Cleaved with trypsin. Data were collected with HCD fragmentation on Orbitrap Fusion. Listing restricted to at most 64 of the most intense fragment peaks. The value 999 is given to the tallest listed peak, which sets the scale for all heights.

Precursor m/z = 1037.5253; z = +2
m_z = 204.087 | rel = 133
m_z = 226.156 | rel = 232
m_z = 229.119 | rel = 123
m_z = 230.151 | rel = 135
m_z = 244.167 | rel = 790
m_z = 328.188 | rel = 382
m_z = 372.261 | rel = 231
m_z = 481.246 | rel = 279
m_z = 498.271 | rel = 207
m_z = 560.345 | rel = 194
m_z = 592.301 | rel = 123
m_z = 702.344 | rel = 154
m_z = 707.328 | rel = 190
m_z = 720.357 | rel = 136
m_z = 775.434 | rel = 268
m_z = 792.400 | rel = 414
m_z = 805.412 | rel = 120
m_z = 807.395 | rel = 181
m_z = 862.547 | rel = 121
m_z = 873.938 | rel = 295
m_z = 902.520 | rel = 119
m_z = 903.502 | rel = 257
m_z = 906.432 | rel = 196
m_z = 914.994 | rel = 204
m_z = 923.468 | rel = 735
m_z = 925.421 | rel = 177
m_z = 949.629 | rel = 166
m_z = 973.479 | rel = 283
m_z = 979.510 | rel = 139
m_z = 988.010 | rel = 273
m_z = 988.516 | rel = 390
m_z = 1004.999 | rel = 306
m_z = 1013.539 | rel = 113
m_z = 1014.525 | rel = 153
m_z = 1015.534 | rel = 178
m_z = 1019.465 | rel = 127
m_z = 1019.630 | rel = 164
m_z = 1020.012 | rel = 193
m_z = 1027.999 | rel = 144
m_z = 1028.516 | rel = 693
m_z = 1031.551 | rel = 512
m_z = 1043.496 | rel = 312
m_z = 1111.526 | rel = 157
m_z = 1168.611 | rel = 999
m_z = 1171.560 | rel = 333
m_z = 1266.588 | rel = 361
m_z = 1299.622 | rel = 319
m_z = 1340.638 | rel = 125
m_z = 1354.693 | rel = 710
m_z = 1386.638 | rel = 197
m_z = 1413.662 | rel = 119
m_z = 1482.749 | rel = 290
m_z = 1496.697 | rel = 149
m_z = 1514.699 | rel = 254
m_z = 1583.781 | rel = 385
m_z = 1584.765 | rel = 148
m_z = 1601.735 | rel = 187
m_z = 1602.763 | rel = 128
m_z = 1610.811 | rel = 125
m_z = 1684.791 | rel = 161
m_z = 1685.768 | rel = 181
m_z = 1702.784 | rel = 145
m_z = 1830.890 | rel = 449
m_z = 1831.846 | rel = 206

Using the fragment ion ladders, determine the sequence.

Precursor: m/z 1037.5253; charge: 2+; neutral mass: 2073.036 Da.

The y series goes from the C-terminus, and its starting value is water plus a proton (19.018):
y2 244.167: +225.149 = a gap that may be K + P (this step gives no order)
y3 372.261: +128.094 = K
y5 560.345: +188.084 = a gap that may be S + T (this step gives no order)
y7 775.434: +215.089 = a gap that may be N + T, or Q + S (this step gives no order)
y8 903.502: +128.068 = Q
y9 1031.551: +128.049 = Q
y10 1168.611: +137.060 = H
y11 1354.693: +186.082 = W
y12 1482.749: +128.056 = Q
y13 1583.781: +101.032 = T
How far from the last y ion to MH+? 490.26 = an unassigned stretch

b series, reading in from the N-terminus, initial value a proton (1.007):
b2 229.119: +228.112 = a gap that may be D + L/I, or E + V, or M + P (this step gives no order)
b3 328.188: +99.069 = V
b5 592.301: +264.113 = a gap that may be T + Y (this step gives no order)
b6 720.357: +128.056 = Q
b7 906.432: +186.075 = W
b8 1043.496: +137.064 = H
b9 1171.560: +128.064 = Q
b10 1299.622: +128.062 = Q
b11 1386.638: +87.016 = S
b12 1514.699: +128.061 = Q
b13 1601.735: +87.036 = S
b14 1702.784: +101.049 = T
b15 1830.890: +128.106 = K
From the end of the b ladder to the whole peptide (MH+, less water): 225.14 = a gap that may be K + P (this step gives no order)

Between the cleavages of b 328.188 and y 1583.781, by the precursor mass: 163.08 = Y

These singly charged ions give only part of the sequence: [228.112 Da]VYTQWHQQSQSTK[225.149 Da].

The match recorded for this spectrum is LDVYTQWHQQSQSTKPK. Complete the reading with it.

228.112: LD, 228.111 by calculation
225.149: PK, 225.148 by calculation
Total: 2073.028 Da calculated, 2073.036 Da from the precursor.

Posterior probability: 0.99
Assigned peaks:
244.167,y2 +PK
372.261,y3 +K
560.345,y5 +ST
775.434,y7 +SQ
903.502,y8 +Q
1031.551,y9 +Q
1168.611,y10 +H
1354.693,y11 +W
1482.749,y12 +Q
1583.781,y13 +T
792.400,y13++
873.938,y14++ +Y
923.468,y15++ +V
229.119,b2 +LD
328.188,b3 +V
592.301,b5 +YT
720.357,b6 +Q
906.432,b7 +W
1043.496,b8 +H
1171.560,b9 +Q
1299.622,b10 +Q
1386.638,b11 +S
1514.699,b12 +Q
1601.735,b13 +S
1702.784,b14 +T
1830.890,b15 +K
226.156,y2-H2O
1013.539,y9-H2O
1014.525,y9-NH3
702.344,b6-H2O
1496.697,b12-H2O
1684.791,b14-H2O
1685.768,b14-NH3
1028.516,prec-H2O++
230.151,int TK
1015.534,y9-NH3 isotope